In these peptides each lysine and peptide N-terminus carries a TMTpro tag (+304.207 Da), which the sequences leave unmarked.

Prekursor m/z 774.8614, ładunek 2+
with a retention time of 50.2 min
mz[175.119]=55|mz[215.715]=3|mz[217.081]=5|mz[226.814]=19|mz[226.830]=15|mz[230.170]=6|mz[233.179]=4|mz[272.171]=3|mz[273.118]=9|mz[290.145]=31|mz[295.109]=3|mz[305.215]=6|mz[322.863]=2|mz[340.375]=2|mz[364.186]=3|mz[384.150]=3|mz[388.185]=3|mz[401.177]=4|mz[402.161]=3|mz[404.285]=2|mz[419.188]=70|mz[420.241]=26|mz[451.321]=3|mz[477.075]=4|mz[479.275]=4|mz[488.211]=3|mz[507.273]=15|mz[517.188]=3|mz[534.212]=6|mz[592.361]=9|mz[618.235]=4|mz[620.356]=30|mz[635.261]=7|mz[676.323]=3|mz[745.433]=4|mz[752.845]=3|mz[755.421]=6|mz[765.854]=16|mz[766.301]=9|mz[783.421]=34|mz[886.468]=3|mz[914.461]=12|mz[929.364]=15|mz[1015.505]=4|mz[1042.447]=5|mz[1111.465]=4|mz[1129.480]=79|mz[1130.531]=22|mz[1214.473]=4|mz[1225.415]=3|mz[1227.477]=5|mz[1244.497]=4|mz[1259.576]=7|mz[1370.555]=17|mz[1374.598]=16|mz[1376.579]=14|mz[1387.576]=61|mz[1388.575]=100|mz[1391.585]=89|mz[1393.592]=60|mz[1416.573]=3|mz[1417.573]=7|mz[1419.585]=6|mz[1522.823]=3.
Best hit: DSLYMTDEDR
Probability correct: 0.99
Modifications: only the fixed ones
Elemental formula: C58[13C]7H102N14[15N]2O25S
Calculated mass: 1547.7098 Da
Mass error: -1.0 ppm
Cleavages seen: 9 of 9
Protein match: Asparaginase (aspG, Q6MHB7)
Position in protein: 59-68
Stretches of unproven order: none
Marked peaks: {"y1": 175.119, "y2": 290.145, "y3": 419.188, "y4": 534.212, "y5": 635.261, "y6": 766.301, "y7": 929.364, "y8": 1042.447, "y9": 1129.480, "b1": 420.241, "b2": 507.273, "b3": 620.356, "b4": 783.421, "b5": 914.461, "b6": 1015.505, "b7": 1130.531, "b8": 1259.576, "b9": 1374.598, "y2-NH3": 273.118, "y3-H2O": 401.177, "y3-NH3": 402.161, "y4-NH3": 517.188, "y5-NH3": 618.235, "y9-H2O": 1111.465, "a2": 479.275, "a3": 592.361, "a4": 755.421, "a5": 886.468, "parent-H2O²⁺": 765.854, "internal TD": 217.081, "internal YM": 295.109, "internal SLY": 364.186, "intact tag": 305.215}

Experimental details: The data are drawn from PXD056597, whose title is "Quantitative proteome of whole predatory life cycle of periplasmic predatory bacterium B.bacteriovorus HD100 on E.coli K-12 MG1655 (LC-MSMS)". The sample analysed here came from Bdellovibrio bacteriovorus HD100. Protease for the digest: trypsin. The peptides were measured on Orbitrap Fusion Lumos.